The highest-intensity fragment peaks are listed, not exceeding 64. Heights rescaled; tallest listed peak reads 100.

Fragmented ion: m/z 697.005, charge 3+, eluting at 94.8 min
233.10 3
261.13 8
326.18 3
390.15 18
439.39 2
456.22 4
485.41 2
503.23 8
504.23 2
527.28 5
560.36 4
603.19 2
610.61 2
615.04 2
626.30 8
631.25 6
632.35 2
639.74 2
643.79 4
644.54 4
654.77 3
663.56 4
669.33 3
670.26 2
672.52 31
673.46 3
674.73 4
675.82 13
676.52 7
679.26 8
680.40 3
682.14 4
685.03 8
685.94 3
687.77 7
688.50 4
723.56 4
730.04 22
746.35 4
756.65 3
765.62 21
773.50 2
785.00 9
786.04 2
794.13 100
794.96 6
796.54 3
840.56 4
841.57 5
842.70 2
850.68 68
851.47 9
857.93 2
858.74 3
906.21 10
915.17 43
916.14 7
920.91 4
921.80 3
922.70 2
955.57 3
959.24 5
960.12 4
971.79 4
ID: M[+15.9949]LELGADGPSFDTIVASGHR [near certain, 99%]
Modifications: oxidation on M1
Share of listed intensity explained: 72%
Organism: Staphylococcus aureus
Order taken from the database: M1-L2, P9-F11, D12-T13, S17-R20
Annotation: 233.10 a2, 261.13 b2, 390.15 b3, 456.22 y4, 503.23 b4, 504.23 b4 M+1, 527.28 y5, 560.36 b5, 626.30 y6, 631.25 b6, 632.35 b6 M+1, 643.79 y12++, 672.52 y13++, 675.82 b13++, 730.04 y14++, 746.35 b7, 765.62 y15++, 785.00 y16-H2O++, 794.13 y16++, 850.68 y17++, 906.21 y18-H2O++, 915.17 y18++, 955.57 y9

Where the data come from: The sample was obtained from Staphylococcus aureus subsp. aureus str. Newman. Sample details: strain: Newman; material: cells; medium: chemically defined medium without methionine; treatment: methionine addition after methionine deprivation; dose: 10 mM methionine; time: 60 min after methionine addition; method: Orbitrap Elite, label-free. For digestion, trypsin was used. The peptide ions were fragmented by CID. Low-resolution MS/MS; allow 0.5 m/z on fragment masses.